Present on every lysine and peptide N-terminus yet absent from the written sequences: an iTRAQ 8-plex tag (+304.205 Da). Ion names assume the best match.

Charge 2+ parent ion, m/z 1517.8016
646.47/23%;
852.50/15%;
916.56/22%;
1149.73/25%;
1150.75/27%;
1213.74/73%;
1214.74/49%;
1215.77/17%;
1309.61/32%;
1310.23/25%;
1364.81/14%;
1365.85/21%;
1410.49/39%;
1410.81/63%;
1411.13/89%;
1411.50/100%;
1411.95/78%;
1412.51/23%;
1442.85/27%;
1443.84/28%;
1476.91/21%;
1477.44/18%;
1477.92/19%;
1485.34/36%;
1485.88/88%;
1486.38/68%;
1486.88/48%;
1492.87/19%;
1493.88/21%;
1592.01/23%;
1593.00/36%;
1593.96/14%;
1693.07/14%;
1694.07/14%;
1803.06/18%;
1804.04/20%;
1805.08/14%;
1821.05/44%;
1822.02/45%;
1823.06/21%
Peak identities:
916.56 → y5
1213.74 → y8
1442.85 → y10
646.47 → b3
1364.81 → b10
1492.87 → b11
1592.01 → b12
1693.07 → b13
1821.05 → b14
1803.06 → b14-H2O
1214.74 → y8 iso1
1443.84 → y10 iso1
1493.88 → b11 iso1
1694.07 → b13 iso1
1822.02 → b14 iso1
Peptide: LLDFGSLSNLQVTQPTVGM[Oxidation]NFK selected as M+1
ID confidence: tentative, 50%
Close rivals: LLDFGSLSNLQVTQ[Deamidated]PTVGM[Oxidation]NFK, doubtful, 15%; LLDFGSLSNLQ[Deamidated]VTQPTVGM[Oxidation]NFK, doubtful, 10%; LLDFGSLSN[Deamidated]LQVTQPTVGM[Oxidation]NFK, doubtful, 10%
Precursor neutral mass: 3033.589 Da (M+1 peak)

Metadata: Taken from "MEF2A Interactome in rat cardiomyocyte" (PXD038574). Source organism: Rattus norvegicus. Conditions of this sample: strain: Sprague Dawley; material: primary neonatal cardiomyocytes; treatment: anti-Flag immunoprecipitation; medium: DMEM/F12 with 10% fetal bovine serum; mixed conditions: 3 Flag-MEF2A transfected and 3 non-transfected control IPs. The proteins underwent trypsin digestion. Fragmentation by CID; spectra measured on Orbitrap Fusion. Expect fragment mass errors of up to 0.5 m/z.